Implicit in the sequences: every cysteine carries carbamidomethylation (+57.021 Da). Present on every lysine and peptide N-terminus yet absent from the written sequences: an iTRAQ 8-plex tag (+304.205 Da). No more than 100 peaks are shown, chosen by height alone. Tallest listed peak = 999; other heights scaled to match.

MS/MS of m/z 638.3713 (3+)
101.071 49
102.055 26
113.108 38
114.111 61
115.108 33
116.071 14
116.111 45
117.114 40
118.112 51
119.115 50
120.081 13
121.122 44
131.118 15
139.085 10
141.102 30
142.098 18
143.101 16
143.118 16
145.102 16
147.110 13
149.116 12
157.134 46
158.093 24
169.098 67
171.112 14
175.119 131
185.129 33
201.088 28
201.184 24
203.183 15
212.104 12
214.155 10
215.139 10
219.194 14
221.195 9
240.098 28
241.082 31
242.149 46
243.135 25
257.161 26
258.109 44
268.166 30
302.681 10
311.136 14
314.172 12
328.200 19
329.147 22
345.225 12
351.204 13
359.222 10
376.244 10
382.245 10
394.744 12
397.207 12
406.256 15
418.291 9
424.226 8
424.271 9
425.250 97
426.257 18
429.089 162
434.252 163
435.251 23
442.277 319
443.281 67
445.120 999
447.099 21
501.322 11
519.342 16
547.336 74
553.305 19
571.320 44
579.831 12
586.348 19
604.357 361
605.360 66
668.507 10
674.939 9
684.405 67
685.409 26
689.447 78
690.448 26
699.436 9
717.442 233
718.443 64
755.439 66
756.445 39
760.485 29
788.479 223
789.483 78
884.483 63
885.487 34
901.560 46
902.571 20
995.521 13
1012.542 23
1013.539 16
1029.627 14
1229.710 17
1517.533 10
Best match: ELGLALQEALEPAVR [0.99]
Modified residues: only the fixed ones | Formula: C78[13C]7H145N22[15N]O26 | Calculated monoisotopic mass: 1912.0936 Da | Precursor error: -0.8 ppm | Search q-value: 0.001 | Order not shown by the fragments: A13-V14
Fragment matches: 101.071: imm(Q), 102.055: imm(E), 113.108: reporter, 114.111: reporter, 115.108: reporter, 116.111: reporter, 117.114: reporter, 118.112: reporter, 119.115: reporter, 121.122: reporter, 141.102: internal PA-CO, 143.118: internal LG-CO, 157.134: internal LA-CO, 158.093: y1-NH3, 169.098: internal PA, 171.112: internal LG, 175.119: y1, 185.129: internal LA, 201.088: internal EA, 214.155: internal LQ-CO, 215.139: internal LE-CO, 240.098: internal QE-H2O, 242.149: internal LQ, 243.135: internal LE, 257.161: y2-NH3, 258.109: internal QE, 268.166: internal PAV, 311.136: internal QEA-H2O, 314.172: internal EAL, 328.200: y3-NH3, 329.147: internal QEA, 345.225: y3, 397.207: internal EPAV, 406.256: a1, 424.271: y4-H2O, 425.250: y4-NH3, 426.257: y4-NH3 M+1, 434.252: b1, 435.251: b1 M+1, 442.277: y4, 443.281: y4 M+1, 519.342: a2, 547.336: b2, 553.305: y5-H2O, 571.320: y5, 586.348: b3-H2O, 604.357: b3, 605.360: b3 M+1, 684.405: y6, 685.409: y6 M+1, 689.447: a4, 690.448: a4 M+1, 699.436: b4-H2O, 717.442: b4, 718.443: b4 M+1, 755.439: y7, 756.445: y7 M+1, 760.485: a5, 788.479: b5, 789.483: b5 M+1, 884.483: y8, 885.487: y8 M+1, 901.560: b6, 902.571: b6 M+1, 995.521: y9-NH3, 1012.542: y9, 1013.539: y9 M+1, 1029.627: b7, 1229.710: b9

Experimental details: The sample originates from Rattus rattus. The sample: material: INS-1E insulinoma cells; strain: INS-1E. Peptides were produced with trypsin as the protease. Mass spectrometer: LTQ Orbitrap Velos. Fragmentation method: HCD.